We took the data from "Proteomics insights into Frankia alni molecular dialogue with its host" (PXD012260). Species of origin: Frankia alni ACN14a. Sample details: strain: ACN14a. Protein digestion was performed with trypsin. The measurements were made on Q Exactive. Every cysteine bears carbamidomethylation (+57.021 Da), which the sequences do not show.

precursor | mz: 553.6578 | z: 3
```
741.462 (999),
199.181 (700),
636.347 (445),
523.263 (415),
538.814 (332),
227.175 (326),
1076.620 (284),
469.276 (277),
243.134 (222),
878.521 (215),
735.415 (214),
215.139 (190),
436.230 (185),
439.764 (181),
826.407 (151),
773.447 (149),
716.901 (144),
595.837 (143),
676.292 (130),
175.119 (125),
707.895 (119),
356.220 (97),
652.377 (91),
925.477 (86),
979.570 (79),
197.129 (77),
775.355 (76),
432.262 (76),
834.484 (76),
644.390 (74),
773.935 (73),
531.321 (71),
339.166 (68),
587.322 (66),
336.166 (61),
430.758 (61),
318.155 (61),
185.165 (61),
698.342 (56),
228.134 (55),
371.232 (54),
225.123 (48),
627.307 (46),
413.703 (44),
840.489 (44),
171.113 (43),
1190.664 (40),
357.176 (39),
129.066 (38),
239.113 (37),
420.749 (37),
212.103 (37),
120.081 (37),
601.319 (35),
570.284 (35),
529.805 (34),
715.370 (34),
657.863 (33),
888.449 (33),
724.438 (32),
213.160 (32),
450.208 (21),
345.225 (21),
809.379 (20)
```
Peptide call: ILELNPTHPLVSGLR, probability 99%
Theoretical neutral mass: 1657.9515 Da
Precursor error: +0.0 ppm
Matched intensity: 65%
Fragment matches: y1 (175.119), y3 (345.225), y5 (531.321), y7 (741.462), y7++ (371.232), y8 (878.521), y8++ (439.764), y9 (979.570), y10 (1076.620), y10++ (538.814), y11 (1190.664), y11++ (595.837), y12++ (652.377), y13++ (716.901), y14++ (773.447), b2 (227.175), b3 (356.220), y7-NH3 (724.438), y8-H2O++ (430.758), y10-H2O++ (529.805), y11-NH3++ (587.322), y13-H2O++ (707.895), a2 (199.181), internal GL (171.113), internal LV-CO (185.165), internal NP (212.103), internal LV (213.160), internal LE-CO (215.139), internal LE-H2O (225.123), internal LN (228.134), internal TH (239.113), internal LE (243.134), internal PTH-H2O (318.155), internal PTH (336.166), internal ELN-H2O (339.166), internal ELN (357.176), internal NPTH (450.208)